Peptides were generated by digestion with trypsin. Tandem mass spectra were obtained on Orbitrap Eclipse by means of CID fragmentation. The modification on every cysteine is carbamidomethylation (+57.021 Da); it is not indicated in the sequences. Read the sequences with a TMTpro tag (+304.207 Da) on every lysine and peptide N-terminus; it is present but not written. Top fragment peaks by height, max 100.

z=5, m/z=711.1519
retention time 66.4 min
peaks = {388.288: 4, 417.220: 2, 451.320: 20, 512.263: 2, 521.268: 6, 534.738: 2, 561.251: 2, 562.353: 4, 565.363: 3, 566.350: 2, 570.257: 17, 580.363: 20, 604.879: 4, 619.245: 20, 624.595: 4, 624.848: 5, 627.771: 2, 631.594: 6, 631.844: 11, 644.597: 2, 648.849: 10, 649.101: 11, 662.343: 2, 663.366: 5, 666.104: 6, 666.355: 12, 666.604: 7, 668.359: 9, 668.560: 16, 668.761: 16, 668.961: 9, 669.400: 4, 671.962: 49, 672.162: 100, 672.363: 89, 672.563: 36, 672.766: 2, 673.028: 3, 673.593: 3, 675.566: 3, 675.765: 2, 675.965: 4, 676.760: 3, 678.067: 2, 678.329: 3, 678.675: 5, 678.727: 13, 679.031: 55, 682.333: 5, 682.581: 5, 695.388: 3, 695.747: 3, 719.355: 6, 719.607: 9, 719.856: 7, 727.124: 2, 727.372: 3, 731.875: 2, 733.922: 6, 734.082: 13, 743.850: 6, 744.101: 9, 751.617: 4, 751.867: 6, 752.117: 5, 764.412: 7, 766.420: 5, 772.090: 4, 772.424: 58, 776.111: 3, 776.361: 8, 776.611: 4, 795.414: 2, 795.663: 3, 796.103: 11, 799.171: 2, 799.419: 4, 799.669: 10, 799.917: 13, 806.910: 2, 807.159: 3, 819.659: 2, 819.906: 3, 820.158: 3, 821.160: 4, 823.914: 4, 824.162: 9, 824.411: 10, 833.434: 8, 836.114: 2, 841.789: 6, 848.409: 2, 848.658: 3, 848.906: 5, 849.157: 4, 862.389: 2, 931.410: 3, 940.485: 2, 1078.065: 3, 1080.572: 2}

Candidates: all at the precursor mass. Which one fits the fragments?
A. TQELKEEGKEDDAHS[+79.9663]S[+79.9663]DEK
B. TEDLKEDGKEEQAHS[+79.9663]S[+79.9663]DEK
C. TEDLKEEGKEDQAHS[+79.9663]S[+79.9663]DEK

TQELKEEGKEDDAHS[+79.9663]S[+79.9663]DEK, option A.

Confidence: high
Matched peaks: b12+++ 772.424 | y1 451.320 | y7++ 619.245 | y2 580.363 | y7-H3PO4++ 570.257 | b11+++ 734.082 | b13+++ 796.103 | y4-H3PO4 764.412 | b7++ 733.922 | b14+++ 841.789 | b3 663.366 | y2-H2O 562.353 | b6++ 669.400 | b5++ 604.879 | y5-H3PO4 931.410 | y8++ 676.760 | y3 695.388 | y4 862.389 | y8-H3PO4++ 627.771 | y6-H3PO4++ 534.738